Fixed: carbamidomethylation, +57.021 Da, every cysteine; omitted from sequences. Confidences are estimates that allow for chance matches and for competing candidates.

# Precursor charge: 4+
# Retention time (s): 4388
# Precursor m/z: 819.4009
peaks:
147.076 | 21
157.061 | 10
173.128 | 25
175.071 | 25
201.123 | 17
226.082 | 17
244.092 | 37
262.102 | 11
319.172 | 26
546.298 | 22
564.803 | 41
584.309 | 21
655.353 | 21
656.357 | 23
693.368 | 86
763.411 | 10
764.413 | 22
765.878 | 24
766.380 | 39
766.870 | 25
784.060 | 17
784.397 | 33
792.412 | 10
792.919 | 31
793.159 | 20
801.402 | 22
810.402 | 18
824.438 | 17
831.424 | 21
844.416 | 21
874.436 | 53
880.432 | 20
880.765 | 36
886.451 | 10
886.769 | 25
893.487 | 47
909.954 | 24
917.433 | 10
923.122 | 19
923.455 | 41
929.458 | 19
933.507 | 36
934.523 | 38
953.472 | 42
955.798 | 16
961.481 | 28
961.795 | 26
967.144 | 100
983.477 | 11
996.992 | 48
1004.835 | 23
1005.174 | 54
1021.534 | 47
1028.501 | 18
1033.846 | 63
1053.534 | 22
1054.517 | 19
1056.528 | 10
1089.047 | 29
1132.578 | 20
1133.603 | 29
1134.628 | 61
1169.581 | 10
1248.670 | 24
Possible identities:
#1 SSSLNQQGAHSALSSASTSSHNLQSIFNIGSR as its M+1 isotope (0.80)
Matched peaks:
* 147.076 = a2
* 157.061 = b2-H2O
* 173.128 = int(SL-CO)
* 175.071 = b2
* 201.123 = int(SL)
* 244.092 = b3-H2O
* 262.102 = b3
* 319.172 = y3
* 546.298 = y5
* 693.368 = y6
* 874.436 = y16^2
* 886.451 = y26^3
* 893.487 = y8
* 909.954 = y17^2
* 953.472 = y18^2
* 967.144 = y28^3
* 996.992 = y19^2
* 1004.835 = b30^3
* 1005.174 = b30^3 M+1
* 1021.534 = y9
* 1033.846 = b31^3
* 1053.534 = y20^2
* 1089.047 = y21^2
* 1132.578 = y22^2
* 1134.628 = y10
* 1248.670 = y11

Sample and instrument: Material from Homo sapiens was analysed. The sample: strain: NB4; material: cells; medium: RPMI-1640; method: label-free nanoLC-MS/MS, Q Exactive, Top10 HCD. The spectra were recorded with HCD fragmentation.